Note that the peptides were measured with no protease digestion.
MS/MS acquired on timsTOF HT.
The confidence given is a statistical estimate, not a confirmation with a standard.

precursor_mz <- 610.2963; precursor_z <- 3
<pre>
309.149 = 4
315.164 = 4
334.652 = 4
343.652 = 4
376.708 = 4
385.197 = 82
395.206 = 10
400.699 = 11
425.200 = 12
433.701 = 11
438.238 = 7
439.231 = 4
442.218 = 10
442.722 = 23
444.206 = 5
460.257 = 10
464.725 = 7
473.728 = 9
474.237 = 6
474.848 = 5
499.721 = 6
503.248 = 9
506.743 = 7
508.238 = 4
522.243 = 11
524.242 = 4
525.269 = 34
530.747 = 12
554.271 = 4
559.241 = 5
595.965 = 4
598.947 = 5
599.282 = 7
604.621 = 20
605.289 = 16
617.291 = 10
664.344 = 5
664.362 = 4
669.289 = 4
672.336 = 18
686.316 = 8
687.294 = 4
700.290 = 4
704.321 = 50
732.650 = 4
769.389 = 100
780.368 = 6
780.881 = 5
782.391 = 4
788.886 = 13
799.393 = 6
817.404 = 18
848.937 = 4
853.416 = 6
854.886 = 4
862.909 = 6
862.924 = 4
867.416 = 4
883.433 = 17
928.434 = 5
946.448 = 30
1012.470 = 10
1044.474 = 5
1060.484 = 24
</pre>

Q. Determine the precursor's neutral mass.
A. 1827.867 Da [(m/z − 1.00728) × 3].

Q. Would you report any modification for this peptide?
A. No modifications to list.

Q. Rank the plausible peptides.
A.
- TKSADNSLENPFSKGFS, probability 0.99

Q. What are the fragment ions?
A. 309.149 (b6++); 315.164 (int(NSL)); 385.197 (y7++); 400.699 (b8-NH3++); 433.701 (y8-NH3++); 438.238 (y4); 442.218 (y8++); 444.206 (int(NSLE)); 460.257 (int(PFSK)); 464.725 (b9-H2O++); 473.728 (b9++); 503.248 (b5); 506.743 (y9++); 508.238 (y5-NH3); 522.243 (b10-NH3++); 525.269 (y5); 530.747 (b10++); 554.271 (y10-H2O++); 599.282 (b6-H2O); 604.621 (precursor-NH3+++); 617.291 (b6); 664.344 (int(PFSKGF)); 672.336 (y6); 686.316 (b7-H2O); 687.294 (b7-NH3); 704.321 (b7); 769.389 (y7); 780.368 (b15-NH3++); 788.886 (b15++); 799.393 (b8-H2O); 817.404 (b8); 853.416 (b16-H2O++); 883.433 (y8); 928.434 (b9-H2O); 946.448 (b9); 1012.470 (y9); 1060.484 (b10)